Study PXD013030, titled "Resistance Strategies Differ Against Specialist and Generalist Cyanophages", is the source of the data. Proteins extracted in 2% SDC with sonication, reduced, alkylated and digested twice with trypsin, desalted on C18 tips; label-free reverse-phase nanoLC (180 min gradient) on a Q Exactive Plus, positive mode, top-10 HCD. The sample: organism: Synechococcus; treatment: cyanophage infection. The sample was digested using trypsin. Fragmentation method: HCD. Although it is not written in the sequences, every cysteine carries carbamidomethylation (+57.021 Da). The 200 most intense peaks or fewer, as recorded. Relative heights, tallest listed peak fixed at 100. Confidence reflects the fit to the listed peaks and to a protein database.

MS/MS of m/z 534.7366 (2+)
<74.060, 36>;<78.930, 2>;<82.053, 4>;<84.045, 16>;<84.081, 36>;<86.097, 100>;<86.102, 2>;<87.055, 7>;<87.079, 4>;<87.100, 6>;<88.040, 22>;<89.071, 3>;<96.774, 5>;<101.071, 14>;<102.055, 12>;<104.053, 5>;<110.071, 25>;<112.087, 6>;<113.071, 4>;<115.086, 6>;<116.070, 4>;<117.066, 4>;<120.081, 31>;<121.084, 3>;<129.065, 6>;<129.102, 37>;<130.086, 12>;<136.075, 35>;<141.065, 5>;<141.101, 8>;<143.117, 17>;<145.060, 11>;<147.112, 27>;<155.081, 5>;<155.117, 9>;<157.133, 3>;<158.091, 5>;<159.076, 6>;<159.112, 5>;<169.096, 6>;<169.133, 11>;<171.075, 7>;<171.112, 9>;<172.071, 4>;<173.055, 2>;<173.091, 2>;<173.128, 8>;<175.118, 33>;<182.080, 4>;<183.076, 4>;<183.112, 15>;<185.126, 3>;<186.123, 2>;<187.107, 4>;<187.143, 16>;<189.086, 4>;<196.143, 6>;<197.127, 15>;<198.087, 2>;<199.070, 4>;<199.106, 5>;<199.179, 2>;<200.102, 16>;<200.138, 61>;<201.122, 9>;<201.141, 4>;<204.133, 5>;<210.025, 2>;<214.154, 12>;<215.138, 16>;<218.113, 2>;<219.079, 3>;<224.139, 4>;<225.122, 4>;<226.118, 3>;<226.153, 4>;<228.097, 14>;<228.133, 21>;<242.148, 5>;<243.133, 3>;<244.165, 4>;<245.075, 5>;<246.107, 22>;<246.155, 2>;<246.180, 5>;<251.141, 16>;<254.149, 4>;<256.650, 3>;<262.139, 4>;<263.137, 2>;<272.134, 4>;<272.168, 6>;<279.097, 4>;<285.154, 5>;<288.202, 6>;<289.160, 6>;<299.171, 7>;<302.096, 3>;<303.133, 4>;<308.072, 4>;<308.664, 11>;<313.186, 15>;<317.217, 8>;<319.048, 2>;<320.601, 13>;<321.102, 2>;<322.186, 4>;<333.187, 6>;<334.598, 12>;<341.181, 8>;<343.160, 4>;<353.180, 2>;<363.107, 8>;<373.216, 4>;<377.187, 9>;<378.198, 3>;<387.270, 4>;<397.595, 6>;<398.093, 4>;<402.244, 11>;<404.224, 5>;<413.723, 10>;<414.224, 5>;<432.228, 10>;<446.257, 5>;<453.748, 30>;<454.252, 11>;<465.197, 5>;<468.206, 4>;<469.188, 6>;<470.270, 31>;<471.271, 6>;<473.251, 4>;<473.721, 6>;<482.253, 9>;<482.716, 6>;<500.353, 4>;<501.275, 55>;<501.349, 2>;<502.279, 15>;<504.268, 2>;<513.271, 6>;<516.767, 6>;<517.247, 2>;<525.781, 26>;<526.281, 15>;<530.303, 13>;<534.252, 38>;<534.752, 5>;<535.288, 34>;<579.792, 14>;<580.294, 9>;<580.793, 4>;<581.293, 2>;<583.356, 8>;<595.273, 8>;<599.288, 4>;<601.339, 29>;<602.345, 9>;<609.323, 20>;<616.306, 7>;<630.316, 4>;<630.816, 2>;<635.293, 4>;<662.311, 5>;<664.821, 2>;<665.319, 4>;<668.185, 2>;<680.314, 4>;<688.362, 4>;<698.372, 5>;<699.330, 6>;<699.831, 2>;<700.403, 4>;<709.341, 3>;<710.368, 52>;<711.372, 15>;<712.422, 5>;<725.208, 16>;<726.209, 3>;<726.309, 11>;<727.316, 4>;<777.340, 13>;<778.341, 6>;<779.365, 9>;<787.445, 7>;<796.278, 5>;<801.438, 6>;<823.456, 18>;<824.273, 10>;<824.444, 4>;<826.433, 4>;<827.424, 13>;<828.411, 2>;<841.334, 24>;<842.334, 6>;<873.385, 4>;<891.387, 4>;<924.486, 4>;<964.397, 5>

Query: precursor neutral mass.
That works out to 1067.459 Da: (m/z − 1.00728) × 2.

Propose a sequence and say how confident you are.
NLDMSM[+15.9949]VDK (prob. 90%)

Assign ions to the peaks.
84.081 (immonium K-NH3), 86.097 (immonium L/I), 87.055 (a(1)), 88.040 (immonium D), 104.053 (immonium M), 129.102 (y(1)-H2O), 130.086 (y(1)-NH3), 147.112 (y(1)), 200.138 (a(2)), 201.141 (a(2) isotope), 228.133 (b(2)), 262.139 (y(2)), 343.160 (b(3)), 595.273 (y(5)), 662.311 (y(6)-CH4SO), 726.309 (y(6)), 727.316 (y(6) isotope), 777.340 (y(7)-CH4SO), 778.341 (y(7)-CH4SO isotope), 841.334 (y(7)), 842.334 (y(7) isotope)

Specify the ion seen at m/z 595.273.
That peak, m/z 595.273, is y(5): the last 5 residues (SMVDK), charge 1+.

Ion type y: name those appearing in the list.
y1, y2, y5, y6 and y7.

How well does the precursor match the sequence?
Expected m/z 534.7386; deviation -3.8 ppm.

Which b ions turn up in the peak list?
b2 and b3.